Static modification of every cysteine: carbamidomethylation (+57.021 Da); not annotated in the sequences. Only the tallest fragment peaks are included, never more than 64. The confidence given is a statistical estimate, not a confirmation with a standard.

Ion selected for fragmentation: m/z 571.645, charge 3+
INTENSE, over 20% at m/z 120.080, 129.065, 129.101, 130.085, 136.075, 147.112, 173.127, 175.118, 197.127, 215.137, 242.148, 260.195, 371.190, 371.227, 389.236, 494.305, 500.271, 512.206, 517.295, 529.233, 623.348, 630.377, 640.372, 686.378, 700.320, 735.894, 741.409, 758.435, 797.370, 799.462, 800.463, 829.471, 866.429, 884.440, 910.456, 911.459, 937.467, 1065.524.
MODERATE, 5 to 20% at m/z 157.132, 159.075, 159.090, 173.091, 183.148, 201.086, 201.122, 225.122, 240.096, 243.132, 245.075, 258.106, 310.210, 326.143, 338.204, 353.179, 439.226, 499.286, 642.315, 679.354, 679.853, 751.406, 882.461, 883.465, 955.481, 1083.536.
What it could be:
* ELIREQDAQIQELK (prob. 99%)
PTMs: none; Matched intensity: 61%; Protein's organism: Sparus aurata
Fragment annotation: {"y1-H2O": 129.10, "y1-NH3": 130.09, "y1": 147.11, "a2": 215.14, "b2-H2O": 225.12, "internal-EQ-H2O": 240.10, "internal-QI": 242.15, "b2": 243.13, "internal-EQ": 258.11, "y2": 260.20, "b3-H2O": 338.20, "internal-IQE-H2O": 353.18, "internal-IQE": 371.19, "y3-H2O": 371.23, "y3": 389.24, "b4-H2O": 494.31, "y4-H2O": 499.29, "y4-NH3": 500.27, "y4": 517.30, "internal-REQD": 529.23, "b5-H2O": 623.35, "y5": 630.38, "y11++": 679.35, "y11++ isotope": 679.85, "y12++": 735.89, "y6-NH3": 741.41, "b6-H2O": 751.41, "y6": 758.44, "y7": 829.47, "b7-H2O": 866.43, "b7": 884.44, "b8-H2O": 937.47, "b8": 955.48, "b9-H2O": 1065.52, "b9": 1083.54}

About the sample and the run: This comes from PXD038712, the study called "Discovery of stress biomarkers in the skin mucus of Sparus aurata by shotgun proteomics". Derived from Sparus aurata. The sample: material: skin mucus; treatment: hypoxia. The protease here was trypsin. MS instrument: Q Exactive.